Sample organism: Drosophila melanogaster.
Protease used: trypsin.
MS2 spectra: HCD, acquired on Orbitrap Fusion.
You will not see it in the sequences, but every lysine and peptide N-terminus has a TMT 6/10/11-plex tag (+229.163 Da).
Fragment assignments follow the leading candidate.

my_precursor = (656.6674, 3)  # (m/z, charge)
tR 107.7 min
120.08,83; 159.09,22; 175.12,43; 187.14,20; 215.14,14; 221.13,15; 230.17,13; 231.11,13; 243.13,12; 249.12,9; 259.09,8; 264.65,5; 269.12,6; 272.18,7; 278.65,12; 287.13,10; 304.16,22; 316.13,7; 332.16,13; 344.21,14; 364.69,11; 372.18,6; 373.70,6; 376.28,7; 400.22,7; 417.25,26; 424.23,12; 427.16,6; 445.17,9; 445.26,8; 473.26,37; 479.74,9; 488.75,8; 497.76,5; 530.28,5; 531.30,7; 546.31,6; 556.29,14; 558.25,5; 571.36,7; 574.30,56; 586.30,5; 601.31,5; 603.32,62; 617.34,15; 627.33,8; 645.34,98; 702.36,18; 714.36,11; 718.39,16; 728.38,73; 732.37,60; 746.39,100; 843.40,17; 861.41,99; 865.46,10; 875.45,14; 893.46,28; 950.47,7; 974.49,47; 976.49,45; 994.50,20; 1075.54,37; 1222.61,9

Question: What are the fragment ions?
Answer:
y1 +R	175.12
y2 +E	304.16
y3 +I	417.25
y4 +W	603.32
y5 +E	732.37
y6 +E	861.41
y7 +L	974.49
y8 +T	1075.54
y9 +F	1222.61
b1 +N	344.21
b2 +E	473.26
b3 +T	574.30
b4 +A	645.34
b5 +T	746.39
b6 +F	893.46
b7 +T	994.50
y2-NH3	287.13
y3-NH3	400.22
y4-NH3	586.30
y5-H2O	714.36
y6-H2O	843.40
b3-H2O	556.29
b4-H2O	627.33
b5-H2O	728.38
b6-H2O	875.45
b7-H2O	976.49
a2	445.26
a3	546.31
a4	617.34
a5	718.39
a6	865.46
internal-TL-CO	187.14
internal-TL	215.14
internal-TF-CO	221.13
internal-TF-H2O	231.11
internal-LE	243.13
internal-TF	249.12
internal-EE	259.09
internal-EW	316.13
internal-LEE	372.18
internal-EEW-H2O	427.16
internal-EEW	445.17
internal-LEEW	558.25
Imm-F	120.08
Imm-W	159.09
tag ion	230.17

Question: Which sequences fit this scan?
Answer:
* NETATFTLEEWIER, 99%

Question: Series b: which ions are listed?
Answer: b1, b2, b3, b4, b5, b6 and b7.

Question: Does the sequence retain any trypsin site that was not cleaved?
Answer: Count: 0.

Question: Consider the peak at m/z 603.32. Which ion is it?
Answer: For m/z 603.32, the assignment is y4: the last 4 residues (WIER), charge 1+.

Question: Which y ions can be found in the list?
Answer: y1, y2, y3, y4, y5, y6, y7, y8 and y9.